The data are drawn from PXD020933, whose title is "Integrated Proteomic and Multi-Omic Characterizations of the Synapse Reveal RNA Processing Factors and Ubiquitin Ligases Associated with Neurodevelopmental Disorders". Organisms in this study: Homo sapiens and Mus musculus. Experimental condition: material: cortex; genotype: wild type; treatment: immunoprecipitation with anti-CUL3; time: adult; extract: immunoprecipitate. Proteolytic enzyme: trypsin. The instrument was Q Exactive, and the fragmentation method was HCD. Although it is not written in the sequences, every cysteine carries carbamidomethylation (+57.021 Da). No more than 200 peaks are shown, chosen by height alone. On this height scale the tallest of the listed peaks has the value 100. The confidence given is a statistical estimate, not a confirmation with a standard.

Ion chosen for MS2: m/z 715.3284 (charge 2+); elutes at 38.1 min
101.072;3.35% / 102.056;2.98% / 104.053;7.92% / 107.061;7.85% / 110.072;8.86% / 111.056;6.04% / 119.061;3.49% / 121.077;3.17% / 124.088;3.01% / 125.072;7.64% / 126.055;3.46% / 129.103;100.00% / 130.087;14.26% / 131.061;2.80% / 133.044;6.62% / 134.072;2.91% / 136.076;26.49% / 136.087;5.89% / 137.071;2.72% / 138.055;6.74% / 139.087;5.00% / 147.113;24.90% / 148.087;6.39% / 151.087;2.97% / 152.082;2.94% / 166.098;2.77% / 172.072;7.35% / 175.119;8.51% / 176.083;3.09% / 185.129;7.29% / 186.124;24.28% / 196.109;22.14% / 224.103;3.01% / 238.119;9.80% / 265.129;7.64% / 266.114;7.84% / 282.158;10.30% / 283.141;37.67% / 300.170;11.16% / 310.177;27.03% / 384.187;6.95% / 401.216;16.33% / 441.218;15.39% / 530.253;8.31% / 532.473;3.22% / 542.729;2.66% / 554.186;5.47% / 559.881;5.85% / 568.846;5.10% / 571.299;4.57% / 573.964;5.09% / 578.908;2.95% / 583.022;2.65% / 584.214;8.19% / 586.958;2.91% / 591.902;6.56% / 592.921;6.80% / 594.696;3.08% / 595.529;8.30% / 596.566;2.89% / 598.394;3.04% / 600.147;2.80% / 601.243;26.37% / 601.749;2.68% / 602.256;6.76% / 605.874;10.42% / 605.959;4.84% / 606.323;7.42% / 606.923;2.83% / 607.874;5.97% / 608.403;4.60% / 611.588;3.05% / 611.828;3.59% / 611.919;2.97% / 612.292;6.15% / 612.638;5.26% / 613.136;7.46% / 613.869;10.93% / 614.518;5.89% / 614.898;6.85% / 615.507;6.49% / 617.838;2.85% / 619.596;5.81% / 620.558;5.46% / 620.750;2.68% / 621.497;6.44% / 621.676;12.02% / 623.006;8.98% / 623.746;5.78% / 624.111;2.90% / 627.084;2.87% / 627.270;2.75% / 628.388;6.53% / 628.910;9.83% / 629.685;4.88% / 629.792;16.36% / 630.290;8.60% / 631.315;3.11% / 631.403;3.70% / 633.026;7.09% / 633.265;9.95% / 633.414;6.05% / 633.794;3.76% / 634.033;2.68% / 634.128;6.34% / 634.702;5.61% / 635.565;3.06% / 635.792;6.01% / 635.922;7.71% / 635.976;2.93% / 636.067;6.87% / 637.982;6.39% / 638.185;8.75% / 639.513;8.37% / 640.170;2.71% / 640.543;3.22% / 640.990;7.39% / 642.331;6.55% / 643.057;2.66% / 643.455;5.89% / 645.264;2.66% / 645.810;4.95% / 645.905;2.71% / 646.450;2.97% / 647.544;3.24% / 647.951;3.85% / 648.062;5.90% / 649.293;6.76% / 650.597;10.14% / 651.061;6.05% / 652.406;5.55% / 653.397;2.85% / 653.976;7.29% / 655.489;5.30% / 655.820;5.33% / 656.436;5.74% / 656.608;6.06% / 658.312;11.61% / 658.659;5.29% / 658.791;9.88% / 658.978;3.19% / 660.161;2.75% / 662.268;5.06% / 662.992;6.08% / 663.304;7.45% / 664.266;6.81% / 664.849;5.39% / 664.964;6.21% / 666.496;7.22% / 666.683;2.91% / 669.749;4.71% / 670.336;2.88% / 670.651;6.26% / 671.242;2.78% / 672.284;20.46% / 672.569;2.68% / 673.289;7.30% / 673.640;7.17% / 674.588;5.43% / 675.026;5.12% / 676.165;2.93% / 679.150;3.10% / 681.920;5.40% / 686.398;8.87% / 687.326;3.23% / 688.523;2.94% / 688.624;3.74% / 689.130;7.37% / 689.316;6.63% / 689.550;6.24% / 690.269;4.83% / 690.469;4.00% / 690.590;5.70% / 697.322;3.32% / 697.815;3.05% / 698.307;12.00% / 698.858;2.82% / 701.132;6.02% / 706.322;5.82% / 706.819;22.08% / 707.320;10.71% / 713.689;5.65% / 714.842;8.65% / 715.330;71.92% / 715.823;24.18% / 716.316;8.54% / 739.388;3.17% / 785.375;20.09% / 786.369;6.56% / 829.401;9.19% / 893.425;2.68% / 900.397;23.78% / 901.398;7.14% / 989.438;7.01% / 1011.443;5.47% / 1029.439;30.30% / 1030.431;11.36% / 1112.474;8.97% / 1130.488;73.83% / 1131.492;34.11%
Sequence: NGKTEDLACMYK, very strong, 99%
Formula: C59H96N16O21S2
Calculated monoisotopic mass: 1428.6377 Da
Precursor mass error: +3.2 ppm
Intensity explained: 47%
Bond coverage: 11 of 11
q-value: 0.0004
Neutral mass: 1428.642 Da
Residues the ladder does not order: none
Interpreted peaks: y1 at 147.11, y2 at 310.18, y3 at 441.22, y4 at 601.24, y5 at 672.28, y6 at 785.38, y7 at 900.40, y8 at 1029.44, y9 at 1130.49, y10^2 at 629.79, y11^2 at 658.31, b2 at 172.07, b3 at 300.17, b4 at 401.22, b5 at 530.25, b8 at 829.40, b9 at 989.44, y1-18 at 129.10, y1-17 at 130.09, y9-18 at 1112.47, y11-18^2 at 649.29, b3-18 at 282.16, b3-17 at 283.14, b4-17 at 384.19, b6-18 at 627.27, b11-18^2 at 633.27, p-18^2 at 706.32, p-17^2 at 706.82, p^2 at 715.33, LA internal at 185.13, GK internal at 186.12, immonium E at 102.06, immonium M at 104.05, immonium C(cam) at 133.04, immonium Y at 136.08, y10^2 iso1 at 630.29, y5 iso1 at 673.29, p-17^2 iso1 at 707.32, y7 iso1 at 901.40, y9 iso1 at 1131.49